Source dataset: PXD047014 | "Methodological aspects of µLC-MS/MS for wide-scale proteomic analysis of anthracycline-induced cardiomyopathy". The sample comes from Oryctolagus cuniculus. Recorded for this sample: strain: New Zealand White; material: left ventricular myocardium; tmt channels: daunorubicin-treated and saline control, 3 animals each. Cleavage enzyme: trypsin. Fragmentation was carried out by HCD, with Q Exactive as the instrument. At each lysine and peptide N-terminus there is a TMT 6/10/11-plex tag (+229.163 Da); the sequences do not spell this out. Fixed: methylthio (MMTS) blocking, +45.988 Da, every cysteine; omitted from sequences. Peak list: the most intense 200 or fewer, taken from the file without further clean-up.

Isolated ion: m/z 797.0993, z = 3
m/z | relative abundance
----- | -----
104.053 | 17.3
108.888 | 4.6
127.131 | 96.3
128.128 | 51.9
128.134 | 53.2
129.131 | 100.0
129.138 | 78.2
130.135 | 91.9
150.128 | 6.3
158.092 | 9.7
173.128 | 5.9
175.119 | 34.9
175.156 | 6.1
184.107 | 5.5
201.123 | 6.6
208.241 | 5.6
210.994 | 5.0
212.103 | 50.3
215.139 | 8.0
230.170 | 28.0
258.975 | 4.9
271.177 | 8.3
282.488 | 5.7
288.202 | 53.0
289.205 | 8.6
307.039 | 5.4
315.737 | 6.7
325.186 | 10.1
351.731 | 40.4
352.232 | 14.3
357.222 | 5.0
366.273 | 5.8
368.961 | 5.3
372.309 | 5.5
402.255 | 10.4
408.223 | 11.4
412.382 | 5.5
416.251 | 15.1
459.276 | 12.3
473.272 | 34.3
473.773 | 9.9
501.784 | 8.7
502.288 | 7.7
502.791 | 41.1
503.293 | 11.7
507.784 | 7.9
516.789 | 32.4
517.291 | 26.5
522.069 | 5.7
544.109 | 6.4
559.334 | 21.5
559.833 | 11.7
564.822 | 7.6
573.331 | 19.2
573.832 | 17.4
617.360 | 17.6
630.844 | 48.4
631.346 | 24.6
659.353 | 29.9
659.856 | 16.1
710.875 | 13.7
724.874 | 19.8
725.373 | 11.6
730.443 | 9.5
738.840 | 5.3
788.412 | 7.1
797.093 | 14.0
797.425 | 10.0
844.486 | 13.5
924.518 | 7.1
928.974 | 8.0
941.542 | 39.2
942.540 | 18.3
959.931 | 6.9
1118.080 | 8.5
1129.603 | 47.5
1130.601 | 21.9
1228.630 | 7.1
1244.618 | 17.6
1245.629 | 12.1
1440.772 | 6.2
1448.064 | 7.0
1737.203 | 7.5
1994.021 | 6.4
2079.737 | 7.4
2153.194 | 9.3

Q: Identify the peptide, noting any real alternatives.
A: KDENSIN[+0.9840]GMPNITVEIR
Certainty: 0.99

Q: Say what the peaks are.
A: immonium M at 104.053; reporter ion at 127.131; reporter ion at 128.128; reporter ion at 128.134; reporter ion at 129.131; reporter ion at 129.138; reporter ion at 130.135; y1-17 at 158.092; int(SI-28) at 173.128; y1 at 175.119; int(PN-28) at 184.107; int(SI) at 201.123; int(PN) at 212.103; int(IT) at 215.139; tag ion at 230.170; y2-17 at 271.177; y2 at 288.202; y2 13C at 289.205; int(PNI) at 325.186; b2^2 at 351.731; b2^2 13C at 352.232; b3^2 at 416.251; b4^2 at 473.272; b4^2 13C at 473.773; b5-18^2 at 507.784; b5^2 at 516.789; b5^2 13C at 517.291; b6-17^2 at 564.822; b6^2 at 573.331; b6^2 13C at 573.832; y5 at 617.360; b7^2 at 630.844; b7^2 13C at 631.346; b8^2 at 659.353; b8^2 13C at 659.856; b9^2 at 724.874; b9^2 13C at 725.373; y6 at 730.443; precursor^3 at 797.093; precursor^3 13C at 797.425; y7 at 844.486; y8-17 at 924.518; b13-17^2 at 928.974; y8 at 941.542; y8 13C at 942.540; y10 at 1129.603; y10 13C at 1130.601; y11 at 1244.618; y11 13C at 1245.629

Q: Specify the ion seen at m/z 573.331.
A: Peak at m/z 573.331, assigned b6^2: the first 6 residues (KDENSI), charge 2+.

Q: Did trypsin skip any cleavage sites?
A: Yes: after K1 (1 in all).

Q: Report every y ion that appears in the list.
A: y1, y2, y5, y6, y7, y8, y10 and y11.

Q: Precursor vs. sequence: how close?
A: Referenced to the computed m/z of 797.0981, the error is +1.5 ppm.